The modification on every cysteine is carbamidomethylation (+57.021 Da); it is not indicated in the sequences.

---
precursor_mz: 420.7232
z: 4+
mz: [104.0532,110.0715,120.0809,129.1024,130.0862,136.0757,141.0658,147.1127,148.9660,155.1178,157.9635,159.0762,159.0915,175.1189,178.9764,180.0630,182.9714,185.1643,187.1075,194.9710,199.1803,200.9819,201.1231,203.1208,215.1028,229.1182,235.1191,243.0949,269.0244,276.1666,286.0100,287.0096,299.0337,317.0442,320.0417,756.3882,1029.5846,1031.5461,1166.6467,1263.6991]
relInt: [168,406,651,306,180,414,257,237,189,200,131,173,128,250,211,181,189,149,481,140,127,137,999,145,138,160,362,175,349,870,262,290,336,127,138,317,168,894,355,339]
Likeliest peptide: ADVMPHLYWHGLLK [high, 90%]
Formula: C80H118N20O18S | Calculated mass: 1678.8654 Da | Mass error: -1.0 ppm | Share of listed intensity explained: 24% | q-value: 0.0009 | Taxon: Danio rerio | Neutral mass: 1678.864 Da
Peak annotations:
136.0757  imm(Y)
110.0715  imm(H)
1166.6467  y9
1263.6991  y10
129.1024  y1-H2O
147.1127  y1
130.0862  y1-NH3
159.0762  a2
104.0532  imm(M)
1029.5846  y8
159.0915  imm(W)

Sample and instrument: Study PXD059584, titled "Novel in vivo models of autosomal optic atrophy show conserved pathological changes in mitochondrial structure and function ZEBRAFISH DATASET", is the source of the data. Source species: Danio rerio. The sample: material: larval heads. Peptides were generated by digestion with trypsin. Measurements were performed with Q Exactive as the instrument. Processing: isotope clusters collapsed and converted to charge 1; other peaks left as measured.